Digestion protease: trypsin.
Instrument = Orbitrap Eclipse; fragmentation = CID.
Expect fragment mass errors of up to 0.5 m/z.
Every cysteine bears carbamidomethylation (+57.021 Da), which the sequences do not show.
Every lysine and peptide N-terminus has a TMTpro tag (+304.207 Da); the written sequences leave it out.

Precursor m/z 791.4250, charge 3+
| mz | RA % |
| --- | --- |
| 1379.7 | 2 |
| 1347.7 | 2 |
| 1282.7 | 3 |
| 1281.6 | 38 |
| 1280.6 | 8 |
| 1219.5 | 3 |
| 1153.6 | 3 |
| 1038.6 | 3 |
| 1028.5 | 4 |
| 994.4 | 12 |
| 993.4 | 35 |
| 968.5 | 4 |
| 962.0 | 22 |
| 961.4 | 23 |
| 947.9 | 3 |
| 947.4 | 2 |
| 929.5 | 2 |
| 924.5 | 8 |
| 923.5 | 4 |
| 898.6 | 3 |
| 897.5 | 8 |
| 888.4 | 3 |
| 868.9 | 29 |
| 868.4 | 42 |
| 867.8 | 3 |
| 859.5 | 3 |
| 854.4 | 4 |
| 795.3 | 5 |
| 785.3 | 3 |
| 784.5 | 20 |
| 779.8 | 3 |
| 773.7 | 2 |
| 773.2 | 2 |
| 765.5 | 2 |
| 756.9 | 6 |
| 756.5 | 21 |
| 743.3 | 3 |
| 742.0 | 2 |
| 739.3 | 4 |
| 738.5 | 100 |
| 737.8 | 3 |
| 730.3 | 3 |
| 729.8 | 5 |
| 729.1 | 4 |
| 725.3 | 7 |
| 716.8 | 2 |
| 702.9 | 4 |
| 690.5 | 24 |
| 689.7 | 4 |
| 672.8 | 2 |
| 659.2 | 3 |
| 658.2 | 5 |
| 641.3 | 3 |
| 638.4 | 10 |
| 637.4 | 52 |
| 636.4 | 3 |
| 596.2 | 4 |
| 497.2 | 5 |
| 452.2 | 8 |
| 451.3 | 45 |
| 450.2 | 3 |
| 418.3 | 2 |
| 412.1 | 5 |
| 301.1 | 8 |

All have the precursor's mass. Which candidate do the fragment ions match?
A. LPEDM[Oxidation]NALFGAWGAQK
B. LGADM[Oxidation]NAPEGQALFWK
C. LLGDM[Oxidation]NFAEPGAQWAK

B fits best. b and y ions matched to peaks: 5 for A, 12 for B and 3 for C.

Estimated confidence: 0.99
Explained peaks: {"418.3": "b1", "451.3": "y1", "452.2": "y1 isotope", "637.4": "y2", "638.4": "y2 isotope", "690.5": "y9 2+", "702.9": "b11 2+", "738.5": "b12 2+", "784.5": "y3", "785.3": "y3 isotope", "859.5": "b14-H2O 2+", "868.4": "b14 2+", "897.5": "y4", "898.6": "y4 isotope", "961.4": "b15 2+", "968.5": "y5", "993.4": "b7", "994.4": "b7 isotope", "1153.6": "y7", "1219.5": "b9", "1379.7": "y9"}